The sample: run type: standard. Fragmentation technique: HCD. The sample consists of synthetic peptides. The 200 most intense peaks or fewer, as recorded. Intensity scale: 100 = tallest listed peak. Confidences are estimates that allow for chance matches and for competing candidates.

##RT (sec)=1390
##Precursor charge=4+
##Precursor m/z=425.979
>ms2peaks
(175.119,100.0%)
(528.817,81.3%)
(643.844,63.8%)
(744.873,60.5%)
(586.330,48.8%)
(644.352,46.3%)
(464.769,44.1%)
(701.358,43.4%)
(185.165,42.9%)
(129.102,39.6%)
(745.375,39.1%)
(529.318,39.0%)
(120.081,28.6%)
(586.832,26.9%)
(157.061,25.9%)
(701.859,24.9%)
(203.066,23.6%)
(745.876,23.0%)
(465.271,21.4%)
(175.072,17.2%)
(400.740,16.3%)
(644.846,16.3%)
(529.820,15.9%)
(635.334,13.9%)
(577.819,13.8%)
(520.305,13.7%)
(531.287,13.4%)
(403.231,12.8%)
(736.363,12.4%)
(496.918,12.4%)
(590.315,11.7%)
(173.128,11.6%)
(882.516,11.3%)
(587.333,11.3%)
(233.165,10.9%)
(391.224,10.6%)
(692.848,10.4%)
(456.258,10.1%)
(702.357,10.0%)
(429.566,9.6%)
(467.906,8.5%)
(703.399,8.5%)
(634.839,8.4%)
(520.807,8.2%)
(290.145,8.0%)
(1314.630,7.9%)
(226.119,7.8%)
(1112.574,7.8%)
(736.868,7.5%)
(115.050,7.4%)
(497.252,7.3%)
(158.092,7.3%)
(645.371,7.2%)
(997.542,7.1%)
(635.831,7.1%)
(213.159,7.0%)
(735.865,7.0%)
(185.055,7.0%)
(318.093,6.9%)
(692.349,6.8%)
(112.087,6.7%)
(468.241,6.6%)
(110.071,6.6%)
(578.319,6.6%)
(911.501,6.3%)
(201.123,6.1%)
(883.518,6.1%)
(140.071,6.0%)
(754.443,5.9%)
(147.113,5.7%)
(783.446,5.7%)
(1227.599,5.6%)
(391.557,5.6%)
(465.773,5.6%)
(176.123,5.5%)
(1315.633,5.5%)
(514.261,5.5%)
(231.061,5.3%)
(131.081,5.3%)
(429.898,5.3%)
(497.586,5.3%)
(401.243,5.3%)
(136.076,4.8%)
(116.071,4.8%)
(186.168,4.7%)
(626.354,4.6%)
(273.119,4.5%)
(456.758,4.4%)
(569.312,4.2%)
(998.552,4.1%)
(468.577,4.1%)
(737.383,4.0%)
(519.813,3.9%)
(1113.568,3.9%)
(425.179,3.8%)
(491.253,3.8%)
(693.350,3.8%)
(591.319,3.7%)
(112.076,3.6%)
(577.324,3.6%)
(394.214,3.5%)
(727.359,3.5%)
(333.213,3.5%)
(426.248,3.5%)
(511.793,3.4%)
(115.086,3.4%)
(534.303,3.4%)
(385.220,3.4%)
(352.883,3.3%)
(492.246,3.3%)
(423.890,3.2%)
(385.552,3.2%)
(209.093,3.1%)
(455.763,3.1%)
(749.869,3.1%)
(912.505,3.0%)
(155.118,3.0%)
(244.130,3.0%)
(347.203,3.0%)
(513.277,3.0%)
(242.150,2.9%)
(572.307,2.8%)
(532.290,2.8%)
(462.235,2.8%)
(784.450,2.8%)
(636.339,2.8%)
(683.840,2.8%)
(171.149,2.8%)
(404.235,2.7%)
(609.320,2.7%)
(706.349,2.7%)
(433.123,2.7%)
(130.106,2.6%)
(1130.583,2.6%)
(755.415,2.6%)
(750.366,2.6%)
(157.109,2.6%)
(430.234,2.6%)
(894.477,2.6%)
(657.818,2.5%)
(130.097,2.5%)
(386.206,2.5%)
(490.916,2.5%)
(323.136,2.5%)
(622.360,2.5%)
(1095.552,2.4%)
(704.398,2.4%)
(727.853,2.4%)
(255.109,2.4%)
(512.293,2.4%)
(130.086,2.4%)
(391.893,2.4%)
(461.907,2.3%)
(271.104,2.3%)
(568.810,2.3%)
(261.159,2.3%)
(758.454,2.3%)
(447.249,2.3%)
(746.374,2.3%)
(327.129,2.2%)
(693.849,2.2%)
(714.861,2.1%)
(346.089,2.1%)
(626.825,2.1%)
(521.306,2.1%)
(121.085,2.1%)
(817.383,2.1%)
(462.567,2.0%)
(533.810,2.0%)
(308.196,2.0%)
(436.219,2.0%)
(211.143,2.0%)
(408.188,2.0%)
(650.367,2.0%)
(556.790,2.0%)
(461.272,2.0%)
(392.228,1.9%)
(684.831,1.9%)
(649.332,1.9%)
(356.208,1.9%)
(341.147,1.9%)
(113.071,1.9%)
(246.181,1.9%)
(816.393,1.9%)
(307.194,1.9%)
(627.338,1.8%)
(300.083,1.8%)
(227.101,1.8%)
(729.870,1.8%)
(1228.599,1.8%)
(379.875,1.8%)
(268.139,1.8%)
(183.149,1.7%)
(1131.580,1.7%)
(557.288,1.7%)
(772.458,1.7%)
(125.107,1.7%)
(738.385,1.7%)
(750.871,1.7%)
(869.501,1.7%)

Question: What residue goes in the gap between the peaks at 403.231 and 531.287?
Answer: Measured gap 128.056 versus residue mass 128.059: a match to glutamine (Q).

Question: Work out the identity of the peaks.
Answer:
175.119 → y1
290.145 → y2
403.231 → y3
531.287 → y4
400.740 → y6^2+
464.769 → y7^2+
528.817 → y8^2+
352.883 → y8^3+
586.330 → y9^2+
391.224 → y9^3+
643.844 → y10^2+
429.566 → y10^3+
701.358 → y11^2+
467.906 → y11^3+
744.873 → y12^2+
496.918 → y12^3+
213.159 → b2
157.109 → y1-H2O
158.092 → y1-NH3
273.119 → y2-NH3
385.220 → y3-H2O
386.206 → y3-NH3
513.277 → y4-H2O
514.261 → y4-NH3
627.338 → y5-NH3
783.446 → y6-NH3
911.501 → y7-NH3
455.763 → y7-H2O^2+
456.258 → y7-NH3^2+
519.813 → y8-H2O^2+
520.305 → y8-NH3^2+
577.324 → y9-H2O^2+
577.819 → y9-NH3^2+
634.839 → y10-H2O^2+
635.334 → y10-NH3^2+
692.349 → y11-H2O^2+
692.848 → y11-NH3^2+
735.865 → y12-H2O^2+
736.363 → y12-NH3^2+
185.165 → a2
173.128 → LS-CO internal
175.072 → SD-CO internal
185.055 → SD-H2O internal
201.123 → LS internal
203.066 → SD internal
231.061 → DD internal
242.150 → LQ internal
244.130 → DK internal
300.083 → SDD-H2O internal
318.093 → SDD internal
346.089 → DDD internal
433.123 → SDDD internal
112.087 → imm(R-NH3)
176.123 → y1 isotope
186.168 → a2 isotope
391.557 → y9^3+ isotope
391.893 → y9^3+ 2nd isotope
392.228 → y9^3+ 3rd isotope
401.243 → y6^2+ isotope
404.235 → y3 isotope
429.898 → y10^3+ isotope
430.234 → y10^3+ 2nd isotope
456.758 → y7-NH3^2+ isotope
465.271 → y7^2+ isotope
465.773 → y7^2+ 2nd isotope
468.241 → y11^3+ isotope
468.577 → y11^3+ 2nd isotope
497.252 → y12^3+ isotope
497.586 → y12^3+ 2nd isotope
520.807 → y8-NH3^2+ isotope
521.306 → y8-NH3^2+ 2nd isotope
529.318 → y8^2+ isotope
529.820 → y8^2+ 2nd isotope
532.290 → y4 isotope
578.319 → y9-NH3^2+ isotope
586.832 → y9^2+ isotope
587.333 → y9^2+ 2nd isotope
635.831 → y10-NH3^2+ isotope
693.350 → y11-NH3^2+ isotope
693.849 → y11-NH3^2+ 2nd isotope
701.859 → y11^2+ isotope
702.357 → y11^2+ 2nd isotope
736.868 → y12-NH3^2+ isotope
745.375 → y12^2+ isotope
745.876 → y12^2+ 2nd isotope
746.374 → y12^2+ 3rd isotope
784.450 → y6-NH3 isotope
912.505 → y7-NH3 isotope

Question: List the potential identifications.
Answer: VLSDDDKQRLQLDR (confidence 99%)